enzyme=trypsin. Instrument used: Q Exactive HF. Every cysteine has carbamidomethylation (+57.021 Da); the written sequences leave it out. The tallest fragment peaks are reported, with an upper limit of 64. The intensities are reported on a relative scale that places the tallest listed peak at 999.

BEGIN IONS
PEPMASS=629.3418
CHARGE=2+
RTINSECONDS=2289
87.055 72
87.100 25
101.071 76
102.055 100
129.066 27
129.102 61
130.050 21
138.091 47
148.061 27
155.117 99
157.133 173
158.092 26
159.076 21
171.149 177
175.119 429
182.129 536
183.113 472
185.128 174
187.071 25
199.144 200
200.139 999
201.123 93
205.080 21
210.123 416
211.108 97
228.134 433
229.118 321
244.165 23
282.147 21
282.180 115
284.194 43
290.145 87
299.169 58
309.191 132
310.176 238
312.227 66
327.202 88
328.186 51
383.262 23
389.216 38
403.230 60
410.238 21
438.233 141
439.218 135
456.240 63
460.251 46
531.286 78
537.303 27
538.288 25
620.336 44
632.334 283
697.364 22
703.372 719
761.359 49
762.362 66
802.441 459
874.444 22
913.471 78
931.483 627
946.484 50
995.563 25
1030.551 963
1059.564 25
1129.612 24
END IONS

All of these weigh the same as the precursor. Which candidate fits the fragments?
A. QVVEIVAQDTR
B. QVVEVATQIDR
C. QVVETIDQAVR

Option B: QVVEVATQIDR. Compare the matched b and y ions: 8 for A, 13 for B and 9 for C.

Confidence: 99%
Marked peaks: 101.071 = a1; 102.055 = imm. E; 158.092 = y1-17; 171.149 = internal VV-28; 175.119 = y1; 199.144 = internal VV; 200.139 = a2; 201.123 = internal VE-28; 210.123 = b2-18; 211.108 = b2-17; 228.134 = b2; 229.118 = internal VE; 290.145 = y2; 309.191 = b3-18; 310.176 = b3-17; 327.202 = b3; 328.186 = internal VVE; 403.230 = y3; 438.233 = b4-18; 439.218 = b4-17; 456.240 = b4; 531.286 = y4; 537.303 = b5-18; 538.288 = b5-17; 620.336 = parent-18^2+; 632.334 = y5; 703.372 = y6; 802.441 = y7; 913.471 = y8-18; 931.483 = y8; 1030.551 = y9; 1129.612 = y10